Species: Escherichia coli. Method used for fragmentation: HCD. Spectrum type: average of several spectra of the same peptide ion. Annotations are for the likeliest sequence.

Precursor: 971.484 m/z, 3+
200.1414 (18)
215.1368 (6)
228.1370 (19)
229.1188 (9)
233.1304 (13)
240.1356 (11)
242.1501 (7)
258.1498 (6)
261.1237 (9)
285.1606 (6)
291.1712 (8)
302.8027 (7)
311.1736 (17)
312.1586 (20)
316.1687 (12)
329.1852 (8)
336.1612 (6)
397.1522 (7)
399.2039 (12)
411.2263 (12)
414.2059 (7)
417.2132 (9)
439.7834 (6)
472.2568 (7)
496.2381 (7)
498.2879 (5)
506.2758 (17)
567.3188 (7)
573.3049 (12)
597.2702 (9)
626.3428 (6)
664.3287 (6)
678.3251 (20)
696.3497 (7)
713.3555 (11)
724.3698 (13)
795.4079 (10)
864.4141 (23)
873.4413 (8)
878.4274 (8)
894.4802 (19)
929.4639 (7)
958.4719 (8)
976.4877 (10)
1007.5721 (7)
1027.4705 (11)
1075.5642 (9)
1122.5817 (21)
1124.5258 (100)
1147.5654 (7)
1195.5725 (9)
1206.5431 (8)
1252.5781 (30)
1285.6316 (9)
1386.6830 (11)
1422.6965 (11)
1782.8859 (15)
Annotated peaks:
  506.28 y4
  678.33 y5 +D(+57.02)
  864.41 y6 +W
  1027.47 y7 +Y
  1124.53 y8 +P
  1195.57 y9 +A
  1252.58 y10 +G
  1422.70 y12 +GL
  228.14 b2 +VQ
  713.36 b7
  597.27 b6-17
  696.35 b7-17
  958.47 b9-17
  200.14 a2
  233.13 internal PY-28
  242.15 internal LGA
  261.12 internal PY
  316.17 internal PAF
  329.19 internal TGLG
  417.21 internal PAFT
Possible peptides:
1) VQNTNGVYVVPAFTGLGAPYWD(+57.02)PYAR (prob. 0.90)
Modified residues: carbamidomethylation on D22; Bond coverage: 10 of 25; Source protein: Glycerol kinase (glpK, P0A6F3); Position in protein: 337-362; Organism: Escherichia coli